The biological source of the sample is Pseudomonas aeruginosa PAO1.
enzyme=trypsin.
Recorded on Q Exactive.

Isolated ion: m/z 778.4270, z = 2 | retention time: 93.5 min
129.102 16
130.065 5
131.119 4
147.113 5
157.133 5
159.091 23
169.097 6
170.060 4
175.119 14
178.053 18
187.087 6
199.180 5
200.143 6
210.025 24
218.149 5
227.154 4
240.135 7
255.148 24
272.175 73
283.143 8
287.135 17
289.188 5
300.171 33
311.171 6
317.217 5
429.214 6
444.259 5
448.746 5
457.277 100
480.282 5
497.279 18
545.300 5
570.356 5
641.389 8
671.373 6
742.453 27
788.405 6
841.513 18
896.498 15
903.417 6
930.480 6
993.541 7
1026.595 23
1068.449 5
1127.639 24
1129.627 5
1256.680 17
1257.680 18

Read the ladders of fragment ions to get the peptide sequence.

The 2+ precursor at m/z 778.4270 corresponds to a neutral mass of 1554.839 Da.

With water plus a proton (19.018) as the starting point, the y ladder from the C-terminus reads:
y1 147.113: +128.095 = K
y2 218.149: +71.036 = A
y3 289.188: +71.039 = A
y5 457.277: +168.089 = possibly A + P
y6 570.356: +113.079 = L/I
y7 641.389: +71.033 = A
y8 742.453: +101.064 = T
y9 841.513: +99.060 = V
y11 1026.595: +185.082 = possibly A + N, or G + Q
y12 1127.639: +101.044 = T
y13 1256.680: +129.041 = E
Taking the last y ion from MH+ leaves 299.17 = possibly L/I + W

Reading the b ions from the N-terminus, with a proton (1.007) as the start:
b2 300.171: +299.164 = possibly L/I + W
b3 429.214: +129.043 = E

From these steps alone: [gap 299.164]ET[gap 185.082]VTAL[gap 168.089]AAK. L is written for L/I.

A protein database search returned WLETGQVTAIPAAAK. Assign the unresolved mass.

299.164: WL, 299.163 by calculation
185.082: GQ, 185.080 by calculation
168.089: PA, 168.090 by calculation
The whole peptide comes to 1554.841 Da, against 1554.839 measured.

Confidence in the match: very high
What each peak is: y1-18 at 129.102 | y1 at 147.113 | immonium W at 159.091 | internal PA at 169.097 | y2 at 218.149 | internal PAA at 240.135 | a2 at 272.175 | internal TGQ at 287.135 | y3 at 289.188 | b2 at 300.171 | internal PAAA at 311.171 | b3 at 429.214 | y5 at 457.277 | y6 at 570.356 | y7 at 641.389 | y8 at 742.453 | y9 at 841.513 | y11 at 1026.595 | y12 at 1127.639 | y13 at 1256.680 | y13 M+1 at 1257.680